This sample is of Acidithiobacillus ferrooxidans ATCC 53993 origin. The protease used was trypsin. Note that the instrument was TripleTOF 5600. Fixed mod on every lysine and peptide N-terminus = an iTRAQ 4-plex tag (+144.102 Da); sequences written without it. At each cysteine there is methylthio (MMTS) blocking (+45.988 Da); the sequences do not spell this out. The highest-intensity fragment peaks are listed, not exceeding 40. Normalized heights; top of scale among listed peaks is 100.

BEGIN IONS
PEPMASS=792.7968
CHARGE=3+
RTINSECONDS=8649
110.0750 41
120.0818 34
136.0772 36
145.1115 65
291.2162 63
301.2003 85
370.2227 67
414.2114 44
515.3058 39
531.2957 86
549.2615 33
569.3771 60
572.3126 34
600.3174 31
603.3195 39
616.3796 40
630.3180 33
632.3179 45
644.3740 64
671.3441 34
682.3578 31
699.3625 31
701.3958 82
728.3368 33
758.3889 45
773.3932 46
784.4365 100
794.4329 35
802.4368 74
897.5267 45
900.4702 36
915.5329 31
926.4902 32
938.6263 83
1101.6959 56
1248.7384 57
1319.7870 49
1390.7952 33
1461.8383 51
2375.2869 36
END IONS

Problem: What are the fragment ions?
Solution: y5 569.3771, y7 +PK 938.6263, y8 +Y 1101.6959, y9 +F 1248.7384, y10 +A 1319.7870, b4 531.2957, b5 +I 644.3740, b6 +G 701.3958, b7 +T 802.4368, b8 +I 915.5329, y9-NH3++ 616.3796, b7-H2O 784.4365, b8-H2O 897.5267, F immonium 120.0818, Y immonium 136.0772

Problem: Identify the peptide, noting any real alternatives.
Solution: LSEGIGTIAAAFYPKPVVVR (99%)

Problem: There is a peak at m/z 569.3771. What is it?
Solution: What appears at m/z 569.3771 is y5, namely the last 5 residues (PVVVR), charge 1+.